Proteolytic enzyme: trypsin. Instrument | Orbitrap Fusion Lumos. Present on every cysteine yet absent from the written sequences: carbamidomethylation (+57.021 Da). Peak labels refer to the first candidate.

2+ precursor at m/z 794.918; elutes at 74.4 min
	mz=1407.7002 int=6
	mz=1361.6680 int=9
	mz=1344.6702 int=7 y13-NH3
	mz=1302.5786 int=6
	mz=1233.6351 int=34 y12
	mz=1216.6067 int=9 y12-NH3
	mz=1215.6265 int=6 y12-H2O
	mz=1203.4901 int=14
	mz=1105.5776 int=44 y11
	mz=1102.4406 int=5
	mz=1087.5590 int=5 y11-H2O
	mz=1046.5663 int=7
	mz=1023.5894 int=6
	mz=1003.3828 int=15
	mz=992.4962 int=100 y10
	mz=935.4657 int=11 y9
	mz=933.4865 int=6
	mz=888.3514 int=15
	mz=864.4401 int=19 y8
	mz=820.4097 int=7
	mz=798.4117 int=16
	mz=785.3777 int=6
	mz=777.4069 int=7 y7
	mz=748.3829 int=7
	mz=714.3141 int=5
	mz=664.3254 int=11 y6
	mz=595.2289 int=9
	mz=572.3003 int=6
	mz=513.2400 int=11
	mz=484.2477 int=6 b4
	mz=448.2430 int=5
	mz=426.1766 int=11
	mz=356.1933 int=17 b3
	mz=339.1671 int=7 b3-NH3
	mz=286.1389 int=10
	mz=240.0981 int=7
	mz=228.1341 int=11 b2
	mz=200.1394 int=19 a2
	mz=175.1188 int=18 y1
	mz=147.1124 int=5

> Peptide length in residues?
It has 15 residues.

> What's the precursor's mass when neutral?
Neutral mass: 1587.821 Da; formula: (m/z − 1.00728) × 2.

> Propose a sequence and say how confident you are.
NLQQIGASLSVTSDR (prob. 0.99)

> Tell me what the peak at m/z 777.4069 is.
The peak at m/z 777.4069 is assigned to y7, which represents the last 7 residues (LSVTSDR), charge 1+.